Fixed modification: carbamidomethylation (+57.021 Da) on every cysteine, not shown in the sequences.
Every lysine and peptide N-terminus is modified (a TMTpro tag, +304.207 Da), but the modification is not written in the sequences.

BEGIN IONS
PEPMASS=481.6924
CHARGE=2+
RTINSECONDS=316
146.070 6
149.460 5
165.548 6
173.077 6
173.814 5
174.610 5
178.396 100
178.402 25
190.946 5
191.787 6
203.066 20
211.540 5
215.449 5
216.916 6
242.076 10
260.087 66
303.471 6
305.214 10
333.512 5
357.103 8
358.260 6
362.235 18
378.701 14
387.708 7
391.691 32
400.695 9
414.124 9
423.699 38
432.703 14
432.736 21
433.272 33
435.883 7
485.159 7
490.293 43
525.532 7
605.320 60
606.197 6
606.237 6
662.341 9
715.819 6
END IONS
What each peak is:
203.07  y2-H3PO4
260.09  y3-H3PO4
305.21  tag ion
362.24  b1
432.70  prec-H3PO4²⁺
433.27  b2
490.29  b3
605.32  b4
662.34  b5
Likeliest peptide: GAGDGS(+79.97)D 98%
Formula: C28[13C]7H57N8[15N]2O19P; Mass error: -1.3 ppm; Bonds covered: 5 of 6; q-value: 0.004; From protein: Myosin-9 (MYH9, P35579); Position in protein: 1938-1944; Organism: Homo sapiens; Neutral mass: 961.370 Da; Stretches of unproven order: S6-D7

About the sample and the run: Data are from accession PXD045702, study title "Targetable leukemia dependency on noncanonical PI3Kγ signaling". Organism: Homo sapiens. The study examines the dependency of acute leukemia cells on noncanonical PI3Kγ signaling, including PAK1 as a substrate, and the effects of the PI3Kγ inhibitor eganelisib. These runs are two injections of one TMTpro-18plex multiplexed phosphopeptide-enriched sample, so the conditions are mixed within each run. Experimental condition: extract: phosphopeptide enrichment (Fe-NTA). Protein cleavage by trypsin. Spectra were recorded on Orbitrap Fusion Lumos using HCD fragmentation.